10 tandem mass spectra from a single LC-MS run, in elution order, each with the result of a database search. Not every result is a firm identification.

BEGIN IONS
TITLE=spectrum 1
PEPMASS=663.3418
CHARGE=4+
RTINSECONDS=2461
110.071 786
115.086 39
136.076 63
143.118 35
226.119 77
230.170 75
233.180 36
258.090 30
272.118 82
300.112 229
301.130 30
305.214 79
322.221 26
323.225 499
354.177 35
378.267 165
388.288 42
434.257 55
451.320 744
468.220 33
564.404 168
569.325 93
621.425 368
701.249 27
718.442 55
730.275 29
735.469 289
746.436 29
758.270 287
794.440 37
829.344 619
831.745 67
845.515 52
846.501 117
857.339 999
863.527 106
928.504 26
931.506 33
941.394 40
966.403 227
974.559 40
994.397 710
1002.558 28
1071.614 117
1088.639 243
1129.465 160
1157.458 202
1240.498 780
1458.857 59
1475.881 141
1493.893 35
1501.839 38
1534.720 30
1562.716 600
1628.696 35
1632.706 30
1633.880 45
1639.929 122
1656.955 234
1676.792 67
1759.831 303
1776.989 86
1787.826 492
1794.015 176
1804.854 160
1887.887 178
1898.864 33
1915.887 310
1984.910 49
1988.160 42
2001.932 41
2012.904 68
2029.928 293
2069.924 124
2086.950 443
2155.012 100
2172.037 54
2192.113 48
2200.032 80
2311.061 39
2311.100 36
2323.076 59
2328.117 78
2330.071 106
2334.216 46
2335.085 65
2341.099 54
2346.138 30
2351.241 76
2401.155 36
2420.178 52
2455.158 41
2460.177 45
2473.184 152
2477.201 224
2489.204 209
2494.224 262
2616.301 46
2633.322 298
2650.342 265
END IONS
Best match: no confident match
Neutral mass: 2649.338 Da

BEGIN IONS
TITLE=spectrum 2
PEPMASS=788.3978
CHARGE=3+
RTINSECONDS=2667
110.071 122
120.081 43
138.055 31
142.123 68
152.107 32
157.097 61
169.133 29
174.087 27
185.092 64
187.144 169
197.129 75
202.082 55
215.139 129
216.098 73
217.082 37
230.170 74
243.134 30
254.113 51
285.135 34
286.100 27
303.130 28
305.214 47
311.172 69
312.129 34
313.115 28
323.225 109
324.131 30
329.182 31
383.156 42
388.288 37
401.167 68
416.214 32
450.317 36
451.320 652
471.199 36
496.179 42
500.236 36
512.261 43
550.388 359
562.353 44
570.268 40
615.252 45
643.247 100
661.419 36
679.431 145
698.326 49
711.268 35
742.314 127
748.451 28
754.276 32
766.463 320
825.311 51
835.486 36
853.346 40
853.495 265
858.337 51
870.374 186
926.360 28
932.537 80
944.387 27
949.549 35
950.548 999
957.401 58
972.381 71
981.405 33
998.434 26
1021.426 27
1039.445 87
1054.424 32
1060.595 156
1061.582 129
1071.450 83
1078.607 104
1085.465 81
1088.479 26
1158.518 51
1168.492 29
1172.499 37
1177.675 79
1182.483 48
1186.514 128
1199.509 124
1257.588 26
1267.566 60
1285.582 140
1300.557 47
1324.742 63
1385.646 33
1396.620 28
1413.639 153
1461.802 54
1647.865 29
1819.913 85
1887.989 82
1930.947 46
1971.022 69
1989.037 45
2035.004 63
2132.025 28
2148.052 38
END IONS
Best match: LTNSQGDGEHFVQPSSEVK[TMTpro]
Reliability: 0.99
Precursor mass error: -0.4 ppm
Protein match: Cilia- and flagella-associated protein 36 (Cfap36, Q4V8E4)
Neutral mass: 2362.172 Da
Order taken from the database: L1-T2, G6-D7, G8-E9
Fragment annotation: 451.320 y1; 550.388 y2; 679.431 y3; 766.463 y4; 853.495 y5; 950.548 y6; 1078.607 y7; 1177.675 y8; 1324.742 y9; 1461.802 y10; 1647.865 y12; 1819.913 y14; 2035.004 y16; 215.139 b2; 329.182 b3; 416.214 b4; 1039.445 b10; 1186.514 b11; 1285.582 b12; 1413.639 b13; 661.419 y3-H2O; 748.451 y4-H2O; 835.486 y5-H2O; 932.537 y6-H2O; 1060.595 y7-H2O; 1061.582 y7-NH3; 1930.947 y15-NH3; 2132.025 y17-NH3; 197.129 b2-H2O; 311.172 b3-H2O; 1021.426 b10-H2O; 1168.492 b11-H2O; 1267.566 b12-H2O; 1396.620 b13-NH3; 187.144 a2; 1158.518 a11; 1257.588 a12; 1385.646 a13; 157.097 internal-PS-CO; 174.087 internal-NS-CO; 185.092 internal-PS; 202.082 internal-NS; 216.098 internal-TN; 217.082 internal-SE; 285.135 internal-HF; 303.130 internal-TNS; 324.131 internal-GEH; 401.167 internal-PSSE; 471.199 internal-GEHF; 500.236 internal-PSSEV; 512.261 internal-HFVQ; 110.071 imm(H); 120.081 imm(F); 305.214 whole tag

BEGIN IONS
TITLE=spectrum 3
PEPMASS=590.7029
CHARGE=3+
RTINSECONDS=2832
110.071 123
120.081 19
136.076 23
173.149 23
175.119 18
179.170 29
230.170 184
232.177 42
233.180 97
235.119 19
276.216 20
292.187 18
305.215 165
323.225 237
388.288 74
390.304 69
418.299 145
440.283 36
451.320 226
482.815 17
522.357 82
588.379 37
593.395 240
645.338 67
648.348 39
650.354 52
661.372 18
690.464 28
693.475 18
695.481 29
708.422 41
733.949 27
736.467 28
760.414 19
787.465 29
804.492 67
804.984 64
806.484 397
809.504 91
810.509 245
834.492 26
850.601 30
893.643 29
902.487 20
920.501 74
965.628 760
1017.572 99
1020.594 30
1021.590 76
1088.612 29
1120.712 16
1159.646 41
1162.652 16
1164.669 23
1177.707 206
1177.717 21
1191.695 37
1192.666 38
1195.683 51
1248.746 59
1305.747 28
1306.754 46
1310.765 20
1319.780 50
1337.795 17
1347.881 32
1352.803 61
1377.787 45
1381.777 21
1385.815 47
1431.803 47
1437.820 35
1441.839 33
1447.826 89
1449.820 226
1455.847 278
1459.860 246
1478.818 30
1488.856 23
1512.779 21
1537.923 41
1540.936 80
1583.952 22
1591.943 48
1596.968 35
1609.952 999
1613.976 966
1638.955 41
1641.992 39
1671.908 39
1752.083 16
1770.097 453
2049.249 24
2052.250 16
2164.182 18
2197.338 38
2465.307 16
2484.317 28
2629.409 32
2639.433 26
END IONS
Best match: [TMTpro]-IK[TMTpro]DPDAAK[TMTpro]
Reliability: 0.99
Precursor mass error: +0.0 ppm
Protein match: Calreticulin (Calr, P18418)
Neutral mass: 1769.087 Da
Order taken from the database: none
Fragment annotation: 451.320 y1; 522.357 y2; 593.395 y3; 708.422 y4; 920.501 y6; 1352.803 y7; 418.299 b1; 850.601 b2; 965.628 b3; 1177.707 b5; 1248.746 b6; 1319.780 b7; 787.465 y5-H2O; 902.487 y6-H2O; 390.304 a1; 1770.097 precursor; 760.414 internal-K[TMTpro]DPD; 305.215 whole tag

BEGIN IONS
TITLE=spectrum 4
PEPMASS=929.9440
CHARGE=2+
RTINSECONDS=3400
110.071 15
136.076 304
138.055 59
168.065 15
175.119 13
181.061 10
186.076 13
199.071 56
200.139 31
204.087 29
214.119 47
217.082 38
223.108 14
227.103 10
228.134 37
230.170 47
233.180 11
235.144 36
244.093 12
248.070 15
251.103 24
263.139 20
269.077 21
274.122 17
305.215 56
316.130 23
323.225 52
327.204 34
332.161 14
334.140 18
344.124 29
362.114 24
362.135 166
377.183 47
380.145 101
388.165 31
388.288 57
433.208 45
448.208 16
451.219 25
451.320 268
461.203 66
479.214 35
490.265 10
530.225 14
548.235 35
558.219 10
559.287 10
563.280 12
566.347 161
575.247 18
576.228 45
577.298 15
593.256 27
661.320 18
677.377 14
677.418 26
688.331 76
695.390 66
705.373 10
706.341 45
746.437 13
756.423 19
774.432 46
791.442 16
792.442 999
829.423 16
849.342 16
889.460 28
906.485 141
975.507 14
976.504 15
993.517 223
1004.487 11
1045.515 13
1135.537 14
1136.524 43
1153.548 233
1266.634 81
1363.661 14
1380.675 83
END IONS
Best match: ESYVNLC[Carbamidomethyl]SNPEDK[TMTpro]
Reliability: 0.99
Precursor mass error: -0.3 ppm
Protein match: Cullin-5 (Cul5, Q9JJ31)
Neutral mass: 1857.873 Da
Order taken from the database: E1-S2
Fragment annotation: 451.320 y1; 566.347 y2; 695.390 y3; 792.442 y4; 906.485 y5; 993.517 y6; 1153.548 y7; 1266.634 y8; 1380.675 y9; 217.082 b2; 380.145 b3; 479.214 b4; 593.256 b5; 706.341 b6; 677.377 y3-H2O; 774.432 y4-H2O; 889.460 y5-NH3; 975.507 y6-H2O; 1135.537 y7-H2O; 1136.524 y7-NH3; 199.071 b2-H2O; 362.135 b3-H2O; 461.203 b4-H2O; 575.247 b5-H2O; 576.228 b5-NH3; 688.331 b6-H2O; 849.342 b7-NH3; 451.219 a4; 200.139 internal-NL-CO; 214.119 internal-VN; 223.108 internal-SY-CO; 227.103 internal-PE; 228.134 internal-NL; 235.144 internal-YV-CO; 248.070 internal-C[Carbamidomethyl]S; 251.103 internal-SY; 263.139 internal-YV; 274.122 internal-LC[Carbamidomethyl]; 327.204 internal-VNL; 362.114 internal-C[Carbamidomethyl]SN; 377.183 internal-YVN; 388.165 internal-NLC[Carbamidomethyl]; 490.265 internal-YVNL; 136.076 imm(Y); 305.215 whole tag; 976.504 y6-H2O 13C

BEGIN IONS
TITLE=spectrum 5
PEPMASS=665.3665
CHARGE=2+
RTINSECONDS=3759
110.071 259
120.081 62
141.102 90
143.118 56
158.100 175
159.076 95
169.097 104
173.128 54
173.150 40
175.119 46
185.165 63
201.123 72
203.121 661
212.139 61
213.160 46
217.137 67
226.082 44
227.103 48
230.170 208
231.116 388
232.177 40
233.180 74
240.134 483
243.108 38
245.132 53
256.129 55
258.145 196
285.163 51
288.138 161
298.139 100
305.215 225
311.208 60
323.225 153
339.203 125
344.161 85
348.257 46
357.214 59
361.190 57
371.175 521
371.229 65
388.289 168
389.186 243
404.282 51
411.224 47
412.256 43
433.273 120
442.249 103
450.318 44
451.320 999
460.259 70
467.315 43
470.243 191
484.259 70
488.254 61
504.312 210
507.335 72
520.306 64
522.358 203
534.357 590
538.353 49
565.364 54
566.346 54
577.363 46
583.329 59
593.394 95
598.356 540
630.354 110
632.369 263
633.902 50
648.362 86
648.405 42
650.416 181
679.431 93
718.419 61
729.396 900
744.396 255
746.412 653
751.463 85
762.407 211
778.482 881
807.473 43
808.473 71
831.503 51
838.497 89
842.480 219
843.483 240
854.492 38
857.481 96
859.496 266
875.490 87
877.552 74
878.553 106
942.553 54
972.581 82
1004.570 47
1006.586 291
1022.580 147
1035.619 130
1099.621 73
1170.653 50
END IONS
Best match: MVGTVIMM[Oxidation]K[TMTpro]
Reliability: 0.99
Precursor mass error: -0.5 ppm
Protein match: Visinin-like protein 1 (Vsnl1, P62762)
Neutral mass: 1328.718 Da
Order taken from the database: M1-V2
Fragment annotation: 451.320 y1; 598.356 y2; 729.396 y3; 842.480 y4; 1099.621 y7; 231.116 b2; 288.138 b3; 389.186 b4; 488.254 b5; 534.357 y2-CH4SO; 778.482 y4-CH4SO; 877.552 y5-CH4SO; 1035.619 y7-CH4SO; 371.175 b4-H2O; 470.243 b5-H2O; 583.329 b6-H2O; 203.121 a2; 361.190 a4; 460.259 a5; 240.134 internal-VGT-H2O; 258.145 internal-VGT; 357.214 internal-VGTV; 371.229 internal-GTVI; 305.215 whole tag

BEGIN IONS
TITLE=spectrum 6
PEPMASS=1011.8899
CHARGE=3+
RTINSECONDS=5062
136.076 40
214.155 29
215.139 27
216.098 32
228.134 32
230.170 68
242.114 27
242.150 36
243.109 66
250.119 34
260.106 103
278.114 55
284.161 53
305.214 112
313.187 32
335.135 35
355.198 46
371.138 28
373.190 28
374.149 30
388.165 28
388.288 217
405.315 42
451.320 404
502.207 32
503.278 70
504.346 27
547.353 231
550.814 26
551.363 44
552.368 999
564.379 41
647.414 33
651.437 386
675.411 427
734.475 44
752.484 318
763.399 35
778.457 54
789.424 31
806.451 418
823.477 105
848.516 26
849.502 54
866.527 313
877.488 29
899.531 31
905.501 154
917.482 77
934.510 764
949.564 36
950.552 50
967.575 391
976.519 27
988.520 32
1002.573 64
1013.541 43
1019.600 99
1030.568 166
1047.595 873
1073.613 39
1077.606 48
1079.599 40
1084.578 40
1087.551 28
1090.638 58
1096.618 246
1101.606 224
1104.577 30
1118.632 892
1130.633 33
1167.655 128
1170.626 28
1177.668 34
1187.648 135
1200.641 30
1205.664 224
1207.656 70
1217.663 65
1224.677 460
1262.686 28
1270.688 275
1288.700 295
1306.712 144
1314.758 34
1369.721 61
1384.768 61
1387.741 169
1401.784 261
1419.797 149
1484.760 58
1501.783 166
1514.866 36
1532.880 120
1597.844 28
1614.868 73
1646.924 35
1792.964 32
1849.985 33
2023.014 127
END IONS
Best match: K[TMTpro]NQMQIASTLLNYGAETNTVTK[TMTpro]
Reliability: 0.98
Precursor mass error: +0.6 ppm
Neutral mass: 3032.648 Da
Order taken from the database: K1-N2
Fragment annotation: 451.320 y1; 552.368 y2; 651.437 y3; 752.484 y4; 866.527 y5; 967.575 y6; 1096.618 y7; 1167.655 y8; 1224.677 y9; 1387.741 y10; 1501.783 y11; 1614.868 y12; 547.353 b2; 675.411 b3; 806.451 b4; 934.510 b5; 1047.595 b6; 1118.632 b7; 1205.664 b8; 1306.712 b9; 1419.797 b10; 1532.880 b11; 1646.924 b12; 905.501 b13++; 1084.578 b17++; 734.475 y4-H2O; 848.516 y5-H2O; 849.502 y5-NH3; 949.564 y6-H2O; 950.552 y6-NH3; 1079.599 y7-NH3; 1207.656 y9-NH3; 1369.721 y10-H2O; 1484.760 y11-NH3; 1597.844 y12-NH3; 789.424 b4-NH3; 917.482 b5-NH3; 1030.568 b6-NH3; 1101.606 b7-NH3; 550.814 b7-H2O++; 1187.648 b8-H2O; 1288.700 b9-H2O; 1401.784 b10-H2O; 1514.866 b11-H2O; 1792.964 b13-NH3; 1849.985 b14-NH3; 405.315 a1; 647.414 a3; 778.457 a4; 1019.600 a6; 1090.638 a7; 1177.668 a8; 214.155 internal-QI-CO; 215.139 internal-TL; 216.098 internal-TN; 228.134 internal-LN; 242.150 internal-QI; 243.109 internal-NQ; 250.119 internal-NY-CO; 260.106 internal-QM; 278.114 internal-NY; 313.187 internal-QIA; 335.135 internal-NYG; 373.190 internal-MQI; 374.149 internal-NQM; 388.165 internal-QMQ; 502.207 internal-NQMQ; 136.076 imm(Y); 305.214 whole tag

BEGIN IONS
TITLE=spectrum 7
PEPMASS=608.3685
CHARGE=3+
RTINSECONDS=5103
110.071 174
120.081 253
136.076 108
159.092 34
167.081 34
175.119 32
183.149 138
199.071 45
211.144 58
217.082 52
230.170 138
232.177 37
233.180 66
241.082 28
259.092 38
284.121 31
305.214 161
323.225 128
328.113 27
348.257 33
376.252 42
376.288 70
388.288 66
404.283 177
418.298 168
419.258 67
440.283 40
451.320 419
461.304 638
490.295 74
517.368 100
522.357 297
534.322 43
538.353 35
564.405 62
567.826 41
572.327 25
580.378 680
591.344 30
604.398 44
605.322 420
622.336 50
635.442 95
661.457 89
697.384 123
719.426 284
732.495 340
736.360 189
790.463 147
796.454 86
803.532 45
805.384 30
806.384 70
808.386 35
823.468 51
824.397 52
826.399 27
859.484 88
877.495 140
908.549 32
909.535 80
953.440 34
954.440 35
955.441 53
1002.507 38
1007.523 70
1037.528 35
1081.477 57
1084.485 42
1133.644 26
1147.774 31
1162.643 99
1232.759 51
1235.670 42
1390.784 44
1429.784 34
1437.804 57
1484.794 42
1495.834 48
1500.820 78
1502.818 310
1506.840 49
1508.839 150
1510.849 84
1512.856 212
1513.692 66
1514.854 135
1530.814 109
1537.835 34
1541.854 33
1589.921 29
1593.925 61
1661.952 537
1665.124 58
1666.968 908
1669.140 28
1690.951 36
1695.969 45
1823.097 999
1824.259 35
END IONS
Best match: [TMTpro]-AQSPLLPEPLK[TMTpro], carrying a sodium ion in place of a proton (+21.982 Da) at an undetermined site
Reliability: 0.40
Next best: other (0.60)
Neutral mass: 1822.084 Da
Fragment annotation: 451.320 y1; 564.405 y2; 661.457 y3; 909.535 y5; 1232.759 y8; 376.252 b1; 591.344 b3; 1162.643 b8; 348.257 a1; 1823.097 precursor; 305.214 whole tag

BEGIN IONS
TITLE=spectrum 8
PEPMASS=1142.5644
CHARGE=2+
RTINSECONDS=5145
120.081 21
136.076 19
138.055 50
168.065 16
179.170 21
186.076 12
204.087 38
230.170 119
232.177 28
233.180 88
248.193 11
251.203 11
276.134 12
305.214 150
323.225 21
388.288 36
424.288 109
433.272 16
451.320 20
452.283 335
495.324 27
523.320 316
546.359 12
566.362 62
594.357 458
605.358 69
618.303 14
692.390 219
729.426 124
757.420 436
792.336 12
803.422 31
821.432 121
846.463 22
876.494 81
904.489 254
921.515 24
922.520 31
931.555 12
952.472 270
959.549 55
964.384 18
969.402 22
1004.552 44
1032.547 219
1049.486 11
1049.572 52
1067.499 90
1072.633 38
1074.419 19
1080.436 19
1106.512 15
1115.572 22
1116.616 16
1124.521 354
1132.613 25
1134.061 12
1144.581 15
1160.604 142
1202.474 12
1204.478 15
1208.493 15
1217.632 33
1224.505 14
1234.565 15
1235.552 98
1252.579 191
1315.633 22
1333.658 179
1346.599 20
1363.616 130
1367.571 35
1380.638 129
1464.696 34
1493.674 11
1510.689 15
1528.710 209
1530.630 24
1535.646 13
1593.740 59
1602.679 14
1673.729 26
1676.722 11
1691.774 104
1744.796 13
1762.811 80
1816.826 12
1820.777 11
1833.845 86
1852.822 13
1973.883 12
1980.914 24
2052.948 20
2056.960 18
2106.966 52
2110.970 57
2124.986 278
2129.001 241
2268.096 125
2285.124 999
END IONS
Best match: [TMTpro]-FAAYFQQGDMESN[Ammonia-loss]GK[TMTpro]
Reliability: 0.75
Next best: other (0.25)
Neutral mass: 2283.114 Da
Fragment annotation: 451.320 y1; 605.358 y3; 692.390 y4; 821.432 y5; 952.472 y6; 1067.499 y7; 1124.521 y8; 1252.579 y9; 1380.638 y10; 452.283 b1; 523.320 b2; 594.357 b3; 757.420 b4; 904.489 b5; 1032.547 b6; 1160.604 b7; 1217.632 b8; 803.422 y5-H2O; 1049.486 y7-H2O; 1106.512 y8-H2O; 1234.565 y9-H2O; 1235.552 y9-NH3; 1363.616 y10-NH3; 1510.689 y11-NH3; 1673.729 y12-NH3; 1744.796 y13-NH3; 1315.633 b9-NH3; 424.288 a1; 495.324 a2; 566.362 a3; 729.426 a4; 876.494 a5; 1004.552 a6; 1132.613 a7; 276.134 internal-FQ; 120.081 imm(F); 136.076 imm(Y); 305.214 whole tag

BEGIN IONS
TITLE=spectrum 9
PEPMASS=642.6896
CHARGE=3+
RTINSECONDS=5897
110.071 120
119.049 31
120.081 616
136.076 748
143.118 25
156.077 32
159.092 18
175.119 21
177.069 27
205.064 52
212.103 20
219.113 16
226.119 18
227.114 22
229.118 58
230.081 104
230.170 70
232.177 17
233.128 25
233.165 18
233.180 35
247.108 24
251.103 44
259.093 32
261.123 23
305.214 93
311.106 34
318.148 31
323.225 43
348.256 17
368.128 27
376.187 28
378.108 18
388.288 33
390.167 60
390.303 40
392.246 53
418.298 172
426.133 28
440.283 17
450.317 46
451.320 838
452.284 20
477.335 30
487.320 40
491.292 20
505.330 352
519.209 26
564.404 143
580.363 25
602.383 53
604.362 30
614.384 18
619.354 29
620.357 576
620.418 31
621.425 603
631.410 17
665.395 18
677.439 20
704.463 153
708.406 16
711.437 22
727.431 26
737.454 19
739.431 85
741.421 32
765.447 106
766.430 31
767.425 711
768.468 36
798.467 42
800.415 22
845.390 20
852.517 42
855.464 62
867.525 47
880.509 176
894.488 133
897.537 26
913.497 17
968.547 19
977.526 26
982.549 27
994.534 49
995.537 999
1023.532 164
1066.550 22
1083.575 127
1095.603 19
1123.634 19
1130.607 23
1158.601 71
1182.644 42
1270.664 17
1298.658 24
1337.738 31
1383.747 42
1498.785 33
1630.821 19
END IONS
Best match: [TMTpro]-ISDFLDYM[Oxidation]GIK[TMTpro]
Reliability: 0.99
Precursor mass error: +0.2 ppm
Protein match: Hexokinase-1 (Hk1, P05708)
Neutral mass: 1925.047 Da
Order taken from the database: none
Fragment annotation: 451.320 y1; 564.404 y2; 621.425 y3; 768.468 y4; 418.298 b1; 505.330 b2; 620.357 b3; 767.425 b4; 880.509 b5; 995.537 b6; 1158.601 b7; 704.463 y4-CH4SO; 867.525 y5-CH4SO; 982.549 y6-CH4SO; 487.320 b2-H2O; 977.526 b6-H2O; 1298.658 b9-CH4SO; 390.303 a1; 477.335 a2; 739.431 a4; 852.517 a5; 1130.607 a7; 177.069 internal-M[Oxidation]G-CO; 205.064 internal-M[Oxidation]G; 229.118 internal-LD; 311.106 internal-YM[Oxidation]; 318.148 internal-M[Oxidation]GI; 368.128 internal-YM[Oxidation]G; 376.187 internal-DFL; 426.133 internal-DYM[Oxidation]; 120.081 imm(F); 136.076 imm(Y); 305.214 whole tag

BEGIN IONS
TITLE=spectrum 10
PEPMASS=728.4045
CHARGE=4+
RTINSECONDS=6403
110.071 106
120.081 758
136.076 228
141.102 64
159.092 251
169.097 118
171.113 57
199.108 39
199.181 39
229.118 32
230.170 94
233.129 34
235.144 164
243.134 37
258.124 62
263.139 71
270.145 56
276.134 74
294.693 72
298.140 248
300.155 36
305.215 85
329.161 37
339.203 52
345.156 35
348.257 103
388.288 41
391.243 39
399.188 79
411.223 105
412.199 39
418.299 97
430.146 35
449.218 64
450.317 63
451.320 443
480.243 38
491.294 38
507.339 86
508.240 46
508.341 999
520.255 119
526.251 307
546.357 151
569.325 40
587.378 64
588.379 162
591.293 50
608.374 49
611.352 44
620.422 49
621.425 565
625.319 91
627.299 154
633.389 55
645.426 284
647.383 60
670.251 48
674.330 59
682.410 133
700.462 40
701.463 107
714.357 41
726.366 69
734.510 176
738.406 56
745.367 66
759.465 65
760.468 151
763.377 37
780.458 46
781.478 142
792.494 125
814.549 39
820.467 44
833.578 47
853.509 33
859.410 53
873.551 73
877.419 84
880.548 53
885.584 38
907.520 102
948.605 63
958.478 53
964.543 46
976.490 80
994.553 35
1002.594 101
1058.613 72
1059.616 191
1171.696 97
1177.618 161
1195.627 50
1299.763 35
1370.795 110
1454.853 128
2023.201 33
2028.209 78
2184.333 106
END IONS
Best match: YVWAATAGGVFQSITPAEIDVIIGK[TMTpro]
Reliability: 0.99
Precursor mass error: +0.9 ppm
Protein match: Profilin-2 (Pfn2, Q9EPC6)
Neutral mass: 2909.589 Da
Order taken from the database: Y1-V2, T6-A7, F11-I19
Fragment annotation: 451.320 y1; 508.341 y2; 621.425 y3; 734.510 y4; 833.578 y5; 948.605 y6; 263.139 b2; 449.218 b3; 520.255 b4; 591.293 b5; 763.377 b7; 877.419 b9; 976.490 b10; 674.330 b6-H2O; 745.367 b7-H2O; 859.410 b9-H2O; 958.478 b10-H2O; 235.144 a2; 141.102 internal-PA-CO; 169.097 internal-PA; 171.113 internal-IG; 199.108 internal-TP; 229.118 internal-ID; 243.134 internal-EI; 258.124 internal-WA; 270.145 internal-TPA; 276.134 internal-FQ; 298.140 internal-PAE; 329.161 internal-WAA; 399.188 internal-TPAE; 411.223 internal-PAEI; 526.251 internal-PAEID; 625.319 internal-PAEIDV; 120.081 imm(F); 136.076 imm(Y); 159.092 imm(W); 305.215 whole tag

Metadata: Organism(s): Rattus norvegicus. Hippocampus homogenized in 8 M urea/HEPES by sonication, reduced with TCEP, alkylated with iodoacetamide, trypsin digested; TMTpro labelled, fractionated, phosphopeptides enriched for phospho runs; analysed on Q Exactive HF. The digesting enzyme was trypsin. Instrument | Q Exactive HF.